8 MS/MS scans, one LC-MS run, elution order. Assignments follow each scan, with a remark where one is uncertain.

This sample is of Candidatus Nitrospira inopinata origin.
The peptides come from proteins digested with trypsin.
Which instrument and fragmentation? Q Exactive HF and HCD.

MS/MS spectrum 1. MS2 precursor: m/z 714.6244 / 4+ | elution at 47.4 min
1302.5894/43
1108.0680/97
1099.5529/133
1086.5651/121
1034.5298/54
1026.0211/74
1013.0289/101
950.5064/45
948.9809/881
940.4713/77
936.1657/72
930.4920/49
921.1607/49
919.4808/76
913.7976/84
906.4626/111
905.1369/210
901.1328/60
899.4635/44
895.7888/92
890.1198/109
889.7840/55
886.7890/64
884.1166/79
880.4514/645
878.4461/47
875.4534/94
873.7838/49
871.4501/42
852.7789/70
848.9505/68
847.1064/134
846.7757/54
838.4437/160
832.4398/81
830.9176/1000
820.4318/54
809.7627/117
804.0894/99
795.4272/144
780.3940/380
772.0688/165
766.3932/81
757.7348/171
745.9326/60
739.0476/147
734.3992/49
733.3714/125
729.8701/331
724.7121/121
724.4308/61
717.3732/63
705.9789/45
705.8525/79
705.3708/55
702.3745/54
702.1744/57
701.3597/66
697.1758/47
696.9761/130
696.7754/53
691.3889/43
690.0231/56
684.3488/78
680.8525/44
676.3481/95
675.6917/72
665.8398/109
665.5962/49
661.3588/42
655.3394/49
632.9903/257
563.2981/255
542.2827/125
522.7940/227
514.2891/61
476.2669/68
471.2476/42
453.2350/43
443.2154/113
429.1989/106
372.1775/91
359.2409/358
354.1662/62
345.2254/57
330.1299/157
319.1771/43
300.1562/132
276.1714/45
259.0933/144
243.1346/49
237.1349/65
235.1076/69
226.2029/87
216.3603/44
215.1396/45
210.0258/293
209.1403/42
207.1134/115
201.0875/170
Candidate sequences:
1) VAEELVFK[+43.0058]HVTTGAGNDLERATDLAR [high, 85%]
2) anything else [very low, 15%]
Modified residues: carbamylation on K8
Intensity explained: 58%
Fragment assignments: y16^2+ (830.92), y18^2+ (948.98), y17^2+ (880.45), y15^2+ (780.39), y3 (359.24), y14^2+ (729.87), y18^3+ (632.99), y9^2+ (522.79), int. AE (201.09), y21^3+ (772.07), int. AEE (330.13), y20^3+ (739.05), int. EE (259.09), y20-NH3^2+ (1099.55), b3 (300.16), b5 (542.28), y22^3+ (809.76), int. AEEL (443.22), y12^2+ (665.84), b4 (429.20), y20^2+ (1108.07), y24^3+ (895.79), int. EEL (372.18), y18-NH3^2+ (940.47), y25^3+ (919.48), y19-NH3^2+ (1026.02), y23^3+ (852.78), y13^2+ (701.36), int. HV (237.13), int. EEL-H2O (354.17), a5 (514.29), y19^3+ (690.02), y19^2+ (1034.53), int. EL (243.13), int. EL-CO (215.14), int. FK[+43.0058] (319.18), y17-H2O^2+ (871.45), int. EELV (471.25), int. HV-CO (209.14)

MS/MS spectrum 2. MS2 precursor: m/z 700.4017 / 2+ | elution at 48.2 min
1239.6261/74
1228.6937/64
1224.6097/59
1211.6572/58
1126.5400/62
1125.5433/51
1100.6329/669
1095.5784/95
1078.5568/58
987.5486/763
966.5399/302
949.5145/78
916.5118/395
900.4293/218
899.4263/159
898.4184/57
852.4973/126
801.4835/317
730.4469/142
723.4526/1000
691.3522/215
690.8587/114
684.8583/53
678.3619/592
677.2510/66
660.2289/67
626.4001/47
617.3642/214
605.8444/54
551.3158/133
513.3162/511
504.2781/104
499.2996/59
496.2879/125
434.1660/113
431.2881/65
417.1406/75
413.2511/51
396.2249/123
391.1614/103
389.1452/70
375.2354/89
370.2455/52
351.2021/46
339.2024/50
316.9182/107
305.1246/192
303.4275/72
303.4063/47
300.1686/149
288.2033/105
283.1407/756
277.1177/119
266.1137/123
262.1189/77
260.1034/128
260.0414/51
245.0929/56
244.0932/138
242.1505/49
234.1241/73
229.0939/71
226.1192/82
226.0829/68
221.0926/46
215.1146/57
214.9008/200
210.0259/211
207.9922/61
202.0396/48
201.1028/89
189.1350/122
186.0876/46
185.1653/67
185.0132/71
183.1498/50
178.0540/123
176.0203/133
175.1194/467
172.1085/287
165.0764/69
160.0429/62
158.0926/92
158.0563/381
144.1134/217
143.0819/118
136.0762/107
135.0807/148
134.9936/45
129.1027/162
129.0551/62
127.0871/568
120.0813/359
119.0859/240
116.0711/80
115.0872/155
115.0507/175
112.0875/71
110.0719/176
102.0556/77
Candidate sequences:
1) K[+43.0058]QIADAILETVR [moderate, 65%]
2) [+43.0058]-KQIADAILETVR [very low, 25%]
Localization is not certain.
Fragment assignments for the first candidate: y9 (987.55), b2-NH3 (283.14), y10 (1100.63), y1 (175.12), y8 (916.51), y7 (801.48), a1 (144.11), y5 (617.36), b2 (300.17), y6 (730.45), b3-NH3 (396.22), y4 (504.28), y1-NH3 (158.09), y3 (375.24), imm E (102.06), imm R-NH3 (112.09), y11 (1228.69), y11-NH3 (1211.66), y11-H2O^2+ (605.84), b3 (413.25)

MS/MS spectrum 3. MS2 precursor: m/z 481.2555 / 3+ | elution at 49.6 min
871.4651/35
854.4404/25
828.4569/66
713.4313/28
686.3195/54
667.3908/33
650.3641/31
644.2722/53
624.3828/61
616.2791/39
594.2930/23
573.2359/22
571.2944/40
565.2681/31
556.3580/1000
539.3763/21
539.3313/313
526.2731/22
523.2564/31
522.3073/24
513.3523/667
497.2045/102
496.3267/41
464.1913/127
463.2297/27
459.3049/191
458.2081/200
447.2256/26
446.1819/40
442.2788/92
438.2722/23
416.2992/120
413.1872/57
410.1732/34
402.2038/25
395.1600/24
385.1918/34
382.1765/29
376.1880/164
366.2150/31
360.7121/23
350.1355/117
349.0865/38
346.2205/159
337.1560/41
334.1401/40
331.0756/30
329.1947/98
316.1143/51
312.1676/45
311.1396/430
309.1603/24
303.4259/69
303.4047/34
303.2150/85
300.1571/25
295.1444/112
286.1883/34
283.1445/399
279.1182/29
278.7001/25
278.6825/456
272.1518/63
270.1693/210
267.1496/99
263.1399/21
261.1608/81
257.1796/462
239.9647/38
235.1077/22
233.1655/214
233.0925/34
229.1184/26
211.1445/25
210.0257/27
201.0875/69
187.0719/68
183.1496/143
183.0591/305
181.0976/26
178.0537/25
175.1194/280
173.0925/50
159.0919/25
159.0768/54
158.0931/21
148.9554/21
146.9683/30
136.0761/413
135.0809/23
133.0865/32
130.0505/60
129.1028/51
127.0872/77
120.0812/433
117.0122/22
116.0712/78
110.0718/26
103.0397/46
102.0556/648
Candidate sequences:
1) YFFIDAEPIK[+43.0058]R [high, 90%]
Modified residues: carbamylation on K10
Intensity explained: 63%
Fragment assignments: y4 (556.36), imm E (102.06), y4^2+ (278.68), imm F (120.08), b2 (311.14), imm Y (136.08), a2 (283.14), y4-NH3 (539.33), y1 (175.12), int. FI-CO (233.17), y4-NH3^2+ (270.17), b3 (458.21), y3 (459.30), int. FID (376.19), y2 (346.22), int. PI-CO (183.15), int. FF (295.14), int. FF-CO (267.15), y2-NH3 (329.19), y3-NH3 (442.28), int. FI (261.16), int. AE (201.09), int. DA (187.07), b5 (686.32), int. DA-CO (159.08), int. DAE (316.11), int. AE-CO (173.09), b4 (571.29), y7 (871.47), y5-H2O (667.39), int. FFID (523.26), int. FIDA (447.23), int. ID (229.12), int. IDA (300.16), y7-NH3 (854.44), int. PI (211.14), y1-NH3 (158.09)

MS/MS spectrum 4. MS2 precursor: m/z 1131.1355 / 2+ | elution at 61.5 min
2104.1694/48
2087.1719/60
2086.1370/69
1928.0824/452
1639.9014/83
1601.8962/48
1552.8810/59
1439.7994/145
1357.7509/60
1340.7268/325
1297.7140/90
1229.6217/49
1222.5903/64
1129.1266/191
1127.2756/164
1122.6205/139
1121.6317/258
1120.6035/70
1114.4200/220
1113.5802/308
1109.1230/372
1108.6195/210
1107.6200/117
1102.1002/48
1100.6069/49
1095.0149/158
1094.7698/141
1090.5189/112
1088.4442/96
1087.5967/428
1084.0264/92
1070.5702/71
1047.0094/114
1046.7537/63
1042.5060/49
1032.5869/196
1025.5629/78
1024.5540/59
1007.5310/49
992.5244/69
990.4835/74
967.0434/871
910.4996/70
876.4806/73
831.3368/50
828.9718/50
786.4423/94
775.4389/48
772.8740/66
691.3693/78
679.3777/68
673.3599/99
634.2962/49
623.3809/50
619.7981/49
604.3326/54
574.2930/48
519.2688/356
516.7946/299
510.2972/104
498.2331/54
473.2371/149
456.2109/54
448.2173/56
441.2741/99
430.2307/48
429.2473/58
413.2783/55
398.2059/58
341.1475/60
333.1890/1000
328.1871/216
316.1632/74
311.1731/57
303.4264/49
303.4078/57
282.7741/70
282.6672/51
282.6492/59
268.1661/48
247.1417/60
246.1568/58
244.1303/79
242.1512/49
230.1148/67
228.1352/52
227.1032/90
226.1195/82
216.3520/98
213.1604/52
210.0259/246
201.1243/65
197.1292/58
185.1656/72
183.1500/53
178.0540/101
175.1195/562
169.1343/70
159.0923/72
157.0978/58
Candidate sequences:
1) VIDLYSIVPIDRTTLLDSAR picked at isotope +1 [very high, 99%]
Modified residues: none
Intensity explained: 45%
Fragment assignments: y3 (333.19), y17^2+ (967.04), y1 (175.12), b17 (1928.08), y12-NH3 (1340.73), precursor-H2O^2+ (1121.63), b3 (328.19), y9 (1032.59), y13-NH3 (1439.80), b4 (441.27), b6-H2O (673.36), b7-H2O (786.44), y15-NH3 (1639.90), b6 (691.37), y3-NH3 (316.16), y8 (876.48), a2 (185.17), int. VP-CO (169.13), y16^2+ (910.50), b19 (2086.14), y12^2+ (679.38), int. SI (201.12), y12 (1357.75), y14-NH3 (1552.88), y18^2+ (1024.55), y2 (246.16), int. VP (197.13), y4 (448.22), a4 (413.28), b5 (604.33), b2 (213.16), y15^2+ (828.97), y7 (775.44)

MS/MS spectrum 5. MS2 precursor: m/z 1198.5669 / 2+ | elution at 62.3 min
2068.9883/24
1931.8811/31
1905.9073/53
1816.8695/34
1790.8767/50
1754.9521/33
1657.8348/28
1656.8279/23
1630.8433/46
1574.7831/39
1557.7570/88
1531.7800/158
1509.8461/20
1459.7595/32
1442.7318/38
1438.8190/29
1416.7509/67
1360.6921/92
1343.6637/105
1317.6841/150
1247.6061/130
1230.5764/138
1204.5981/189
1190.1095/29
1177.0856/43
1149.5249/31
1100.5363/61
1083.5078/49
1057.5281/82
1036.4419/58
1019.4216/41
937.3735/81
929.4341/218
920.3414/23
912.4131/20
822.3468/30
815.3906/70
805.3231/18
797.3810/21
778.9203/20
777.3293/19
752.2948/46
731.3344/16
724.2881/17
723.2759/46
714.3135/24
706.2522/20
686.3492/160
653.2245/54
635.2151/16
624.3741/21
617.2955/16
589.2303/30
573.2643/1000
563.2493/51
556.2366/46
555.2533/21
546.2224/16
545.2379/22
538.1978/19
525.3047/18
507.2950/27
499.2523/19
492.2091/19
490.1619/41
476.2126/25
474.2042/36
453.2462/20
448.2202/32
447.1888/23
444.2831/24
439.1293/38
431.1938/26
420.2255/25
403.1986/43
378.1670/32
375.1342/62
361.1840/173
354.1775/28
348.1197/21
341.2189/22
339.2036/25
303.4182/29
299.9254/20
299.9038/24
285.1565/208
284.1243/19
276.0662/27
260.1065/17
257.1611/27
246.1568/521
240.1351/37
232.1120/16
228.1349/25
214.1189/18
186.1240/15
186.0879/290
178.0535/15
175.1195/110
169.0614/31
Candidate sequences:
1) ANVYDC[+57.0215]VDVIFK[+43.0058]NEIPDDAR [high, 90%]
Modified residues: carbamidomethylation on C6 and carbamylation on K12
Intensity explained: 74%
Fragment assignments: y5 (573.26), y2 (246.16), b2 (186.09), y8 (929.43), b3 (285.16), y3 (361.18), y6 (686.35), y10-NH3 (1230.58), y10 (1247.61), y1 (175.12), y11-NH3 (1343.66), y11 (1360.69), y13-NH3 (1557.76), b8 (937.37), y7 (815.39), int. DC[+57.0215]V (375.13), y9 (1100.54), b9 (1036.44), b5 (563.25), y9-NH3 (1083.51), b6 (723.28), y5-NH3 (556.24), b9-NH3 (1019.42), int. DC[+57.0215]VD (490.16), y13 (1574.78), int. YDC[+57.0215] (439.13), y12-NH3 (1442.73), int. C[+57.0215]VDV (474.20), y15-NH3 (1816.87), b4 (448.22), int. VYD (378.17), y12 (1459.76), b10 (1149.52), y16-NH3 (1931.88), b2-NH3 (169.06), b7 (822.35), y14-NH3 13C (1657.83), int. DC[+57.0215] (276.07), a3 (257.16), b4-NH3 (431.19), a4 (420.23), y4 (476.21), y14-NH3 (1656.83), b8-NH3 (920.34), b5-H2O (545.24), y7-H2O (797.38), y5-H2O (555.25), b6-NH3 (706.25), y8-NH3 (912.41), int. NVYD (492.21), int. VYDC[+57.0215] (538.20), int. NV (214.12), b7-NH3 (805.32), int. C[+57.0215]V (260.11), b5-NH3 (546.22), int. C[+57.0215]V-CO (232.11), int. NV-CO (186.12)

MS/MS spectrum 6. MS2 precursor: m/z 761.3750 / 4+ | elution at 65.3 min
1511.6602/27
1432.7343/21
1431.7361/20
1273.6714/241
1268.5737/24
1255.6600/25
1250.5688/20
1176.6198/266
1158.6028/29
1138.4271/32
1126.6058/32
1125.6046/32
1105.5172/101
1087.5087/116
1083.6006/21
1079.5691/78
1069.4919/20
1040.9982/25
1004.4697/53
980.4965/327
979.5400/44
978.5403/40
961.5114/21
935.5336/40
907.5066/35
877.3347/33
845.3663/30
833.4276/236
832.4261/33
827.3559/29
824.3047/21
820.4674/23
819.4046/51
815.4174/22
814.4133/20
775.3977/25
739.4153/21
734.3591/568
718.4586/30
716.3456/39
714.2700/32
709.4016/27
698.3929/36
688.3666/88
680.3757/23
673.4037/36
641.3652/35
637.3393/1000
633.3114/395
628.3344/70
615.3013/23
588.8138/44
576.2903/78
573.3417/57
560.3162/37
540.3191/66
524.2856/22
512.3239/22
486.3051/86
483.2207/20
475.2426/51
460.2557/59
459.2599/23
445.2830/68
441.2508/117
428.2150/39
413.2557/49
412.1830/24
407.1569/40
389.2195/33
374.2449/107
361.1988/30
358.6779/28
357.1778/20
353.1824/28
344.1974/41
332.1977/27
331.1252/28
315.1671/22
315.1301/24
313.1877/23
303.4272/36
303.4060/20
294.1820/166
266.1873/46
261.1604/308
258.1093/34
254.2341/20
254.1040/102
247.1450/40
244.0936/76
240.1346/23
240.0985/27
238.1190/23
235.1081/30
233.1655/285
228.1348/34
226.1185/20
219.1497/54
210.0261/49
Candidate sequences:
1) FIIAGADSGN[+0.9840]GTYAGDVGTPPVFVTGTNWR picked at isotope +1 [high, 90%]
Modified residues: deamidation on N10
Intensity explained: 78%
Fragment assignments: y11^2+ (637.34), y6 (734.36), y5 (633.31), y8 (980.50), b2 (261.16), a2 (233.17), y10 (1176.62), y11 (1273.67), y7 (833.43), int. PPV (294.18), int. PPVF (441.25), b12-H2O (1087.51), b3 (374.24), b12 (1105.52), b7 (688.37), y9 (1079.57), y4 (576.29), int. GAD (244.09), y11-H2O^2+ (628.33), b4 (445.28), int. PPVFV (540.32), b6 (573.34), int. VF-CO (219.15), b11 (1004.47), y3 (475.24), y10^2+ (588.81), int. PVF (344.20), int. VF (247.15), int. YAGD (407.16), y6-H2O (716.35), int. PPVFVT (641.37), b9 (832.43), int. YA (235.11), y2 (361.20), y10-H2O (1158.60), y6-H2O^2+ (358.68), int. GADS (331.13), int. GTPP (353.18), b16 (1511.66), b8 (775.40), y11-H2O (1255.66), b13 (1268.57), int. AGAD (315.13), int. IAGA (313.19), y5-H2O (615.30), y7-H2O (815.42), y13 13C (1432.73), y13 (1431.74), b13-H2O (1250.57), b9-H2O (814.41)

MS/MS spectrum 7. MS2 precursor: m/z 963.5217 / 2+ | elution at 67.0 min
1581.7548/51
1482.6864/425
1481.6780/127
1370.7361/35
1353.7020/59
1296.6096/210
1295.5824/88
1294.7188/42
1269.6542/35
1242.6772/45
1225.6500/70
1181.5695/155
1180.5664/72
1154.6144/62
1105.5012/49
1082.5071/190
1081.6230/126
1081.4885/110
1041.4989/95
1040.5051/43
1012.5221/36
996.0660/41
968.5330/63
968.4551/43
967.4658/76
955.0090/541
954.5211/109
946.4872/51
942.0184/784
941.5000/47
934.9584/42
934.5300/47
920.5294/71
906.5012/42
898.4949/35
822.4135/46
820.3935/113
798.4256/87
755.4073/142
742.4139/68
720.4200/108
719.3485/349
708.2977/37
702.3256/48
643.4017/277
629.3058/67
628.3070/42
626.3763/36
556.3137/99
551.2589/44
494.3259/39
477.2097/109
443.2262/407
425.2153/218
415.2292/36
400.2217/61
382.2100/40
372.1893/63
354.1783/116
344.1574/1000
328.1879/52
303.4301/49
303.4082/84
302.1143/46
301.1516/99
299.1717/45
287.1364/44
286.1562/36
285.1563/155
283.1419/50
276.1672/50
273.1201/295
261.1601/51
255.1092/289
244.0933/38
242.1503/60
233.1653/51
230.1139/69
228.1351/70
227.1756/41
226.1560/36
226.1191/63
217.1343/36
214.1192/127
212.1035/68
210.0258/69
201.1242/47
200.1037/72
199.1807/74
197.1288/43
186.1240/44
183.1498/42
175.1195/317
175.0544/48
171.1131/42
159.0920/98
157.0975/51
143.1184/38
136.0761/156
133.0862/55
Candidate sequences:
1) [+43.0058]-AVASALQAWAVGDLAQRR [high, 90%]
Modified residues: carbamylation on the N-terminus
Intensity explained: 33%
Fragment assignments: precursor-NH3^2+ (955.01), b5 (443.23), y1 (175.12), y5 (643.40), b5-H2O (425.22), b3 (285.16), b8 (755.41), b2 (214.12), b4-H2O (354.18), precursor-H2O^2+ (954.52), b6 (556.31), imm W (159.09), y7-NH3 (798.43), int. AVG (228.14), y11-NH3 (1225.65), int. ASA (230.11), y13^2+ (742.41), int. ASA-H2O (212.10), y9-NH3 (968.53), b4 (372.19), y10-NH3 (1154.61), int. SALQ (400.22), y12-NH3 (1353.70), y11 (1242.68), a2 (186.12), y17^2+ (906.50), a5 (415.23), y5-NH3 (626.38), b10 (1012.52), y12 (1370.74)

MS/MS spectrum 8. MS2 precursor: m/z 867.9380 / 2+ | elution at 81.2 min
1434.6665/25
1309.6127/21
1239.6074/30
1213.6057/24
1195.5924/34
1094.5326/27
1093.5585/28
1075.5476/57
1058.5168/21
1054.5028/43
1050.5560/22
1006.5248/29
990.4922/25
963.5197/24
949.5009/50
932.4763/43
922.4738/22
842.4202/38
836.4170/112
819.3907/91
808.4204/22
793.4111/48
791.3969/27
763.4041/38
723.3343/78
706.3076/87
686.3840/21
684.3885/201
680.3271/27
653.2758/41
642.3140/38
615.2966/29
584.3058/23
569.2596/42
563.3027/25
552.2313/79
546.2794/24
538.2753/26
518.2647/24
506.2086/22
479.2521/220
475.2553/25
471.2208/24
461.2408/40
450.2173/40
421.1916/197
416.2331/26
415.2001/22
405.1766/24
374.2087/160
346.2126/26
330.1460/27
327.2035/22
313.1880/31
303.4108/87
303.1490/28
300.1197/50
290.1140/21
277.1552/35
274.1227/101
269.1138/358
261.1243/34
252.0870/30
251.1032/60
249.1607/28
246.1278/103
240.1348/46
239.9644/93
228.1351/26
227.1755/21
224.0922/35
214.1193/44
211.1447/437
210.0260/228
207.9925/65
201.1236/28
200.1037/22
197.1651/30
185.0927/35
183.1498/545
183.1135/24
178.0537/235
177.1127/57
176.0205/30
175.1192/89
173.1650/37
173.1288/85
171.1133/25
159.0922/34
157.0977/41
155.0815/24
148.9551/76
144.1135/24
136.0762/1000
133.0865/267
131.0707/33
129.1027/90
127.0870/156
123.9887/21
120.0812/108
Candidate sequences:
1) C[+57.0215]LFMK[+43.0058]ILGSYPIYS [high, 90%]
Modified residues: carbamidomethylation on C1 and carbamylation on K5
Intensity explained: 42%
Fragment assignments: imm Y (136.08), y2 (269.11), y4 (479.25), b3 (421.19), int. YPI (374.21), b6 (836.42), imm F (120.08), a2 (246.13), b2 (274.12), b6-NH3 (819.39), b5-NH3 (706.31), b4 (552.23), b5 (723.33), y2-H2O (251.10), b9-H2O (1075.55), b7 (949.50), b7-NH3 (932.48), int. FMK[+43.0058] (450.22), y4-H2O (461.24), y5 (642.31), b8 (1006.52), b9 (1093.56), b9-H2O^2+ (538.28), int. MK[+43.0058]I (416.23), b7^2+ (475.26), int. LFMK[+43.0058] (563.30), int. GSYP (405.18), a6 (808.42)